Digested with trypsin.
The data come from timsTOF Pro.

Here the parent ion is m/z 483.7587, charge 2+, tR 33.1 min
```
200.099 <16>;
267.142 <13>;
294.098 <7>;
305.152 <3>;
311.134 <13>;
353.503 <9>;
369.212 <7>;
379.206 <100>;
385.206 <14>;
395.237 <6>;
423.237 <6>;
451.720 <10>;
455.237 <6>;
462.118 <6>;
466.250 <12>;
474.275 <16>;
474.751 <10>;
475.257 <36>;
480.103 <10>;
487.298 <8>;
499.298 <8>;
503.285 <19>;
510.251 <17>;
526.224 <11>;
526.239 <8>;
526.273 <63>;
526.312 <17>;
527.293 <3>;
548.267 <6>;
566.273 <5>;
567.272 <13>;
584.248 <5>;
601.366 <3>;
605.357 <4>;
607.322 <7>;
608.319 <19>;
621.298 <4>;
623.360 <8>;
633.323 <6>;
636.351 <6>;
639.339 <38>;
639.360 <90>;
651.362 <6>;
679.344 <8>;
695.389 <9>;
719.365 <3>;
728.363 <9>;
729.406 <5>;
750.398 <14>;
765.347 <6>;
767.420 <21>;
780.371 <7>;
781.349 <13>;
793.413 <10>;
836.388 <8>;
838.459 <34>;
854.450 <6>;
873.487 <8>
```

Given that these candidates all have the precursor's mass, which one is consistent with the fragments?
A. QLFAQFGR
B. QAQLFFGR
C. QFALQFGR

QAQLFFGR, option B. Matched b and y fragment ions: 2 for A, 5 for B and 2 for C.

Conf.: 0.99
Fragment annotation: 379.206 y3 +FGR; 526.273 y4 +F; 639.360 y5 +L; 767.420 y6 +Q; 838.459 y7 +A; 750.398 y6-NH3; 311.134 b3-NH3; 423.237 b4-H2O; 474.751 precursor-H2O²⁺; 475.257 precursor-NH3²⁺